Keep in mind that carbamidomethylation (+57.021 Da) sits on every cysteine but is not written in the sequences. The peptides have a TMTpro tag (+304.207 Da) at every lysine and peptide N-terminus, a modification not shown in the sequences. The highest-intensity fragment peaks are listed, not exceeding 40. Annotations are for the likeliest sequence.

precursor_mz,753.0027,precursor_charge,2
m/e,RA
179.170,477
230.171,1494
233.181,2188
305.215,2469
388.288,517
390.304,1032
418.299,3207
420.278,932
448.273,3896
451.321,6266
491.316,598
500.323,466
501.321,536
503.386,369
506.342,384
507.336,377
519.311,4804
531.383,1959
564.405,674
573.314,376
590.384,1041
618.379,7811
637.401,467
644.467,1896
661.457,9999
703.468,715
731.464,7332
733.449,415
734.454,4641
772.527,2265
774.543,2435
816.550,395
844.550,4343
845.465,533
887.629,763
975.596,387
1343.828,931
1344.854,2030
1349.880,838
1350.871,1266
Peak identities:
y1 +K 451.321
y2 +I 564.405
y3 +P 661.457
y4 +L 774.543
y5 +I 887.629
b1 +E(+14.02) 448.273
b2 +A 519.311
b3 +V 618.379
b4 +I 731.464
b5 +L 844.550
a1 420.278
a2 491.316
a3 590.384
a4 703.468
a5 816.550
cleaved tag 305.215
Rank 1: E(+14.02)AVILPIK (high)
Mods: methylation on E1; Elemental formula: C59[13C]14H127N11[15N]4O17; Intensity explained: 65%

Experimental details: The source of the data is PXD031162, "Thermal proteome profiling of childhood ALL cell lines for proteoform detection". The biological source of the sample is Homo sapiens. Sample details: material: cells; health: childhood B cell precursor acute lymphoblastic leukemia; extract: soluble protein after heat treatment; fraction: 56. The digesting enzyme was trypsin. Measured on Q Exactive HF (HCD).